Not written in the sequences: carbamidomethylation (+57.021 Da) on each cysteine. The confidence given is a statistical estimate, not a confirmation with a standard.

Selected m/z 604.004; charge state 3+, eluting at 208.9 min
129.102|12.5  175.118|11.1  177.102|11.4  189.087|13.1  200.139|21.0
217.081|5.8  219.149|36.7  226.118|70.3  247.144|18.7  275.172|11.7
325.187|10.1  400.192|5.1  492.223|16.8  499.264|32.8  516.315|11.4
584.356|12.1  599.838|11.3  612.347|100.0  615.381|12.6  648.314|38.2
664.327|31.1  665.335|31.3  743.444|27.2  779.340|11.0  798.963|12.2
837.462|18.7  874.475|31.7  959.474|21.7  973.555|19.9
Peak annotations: [(175.118, "y1"), (226.118, "int. PQ"), (325.187, "int. PQV"), (400.192, "b4"), (499.264, "b5"), (516.315, "y4"), (584.356, "a6"), (599.838, "y10²⁺"), (612.347, "b6"), (615.381, "y5"), (743.444, "y6"), (837.462, "b8"), (874.475, "y7"), (973.555, "y8")]
ID: RAGDVIPQVMQVVLER
Confidence in the match: low, 50%
Lower-ranked matches: RAGDVIPQVMQVVIER, low, 50%
These differ only by I and L, which have the same mass.

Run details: Sample: Pseudomonas putida KT2440. Conditions of this sample: strain: PaW85 (KT2440 isogenic); material: whole cells; genotype: truA deletion; medium: M9 glucose + casamino acids; time: mid-log phase. Cleaved with trypsin. The peptides were measured on LTQ Orbitrap XL.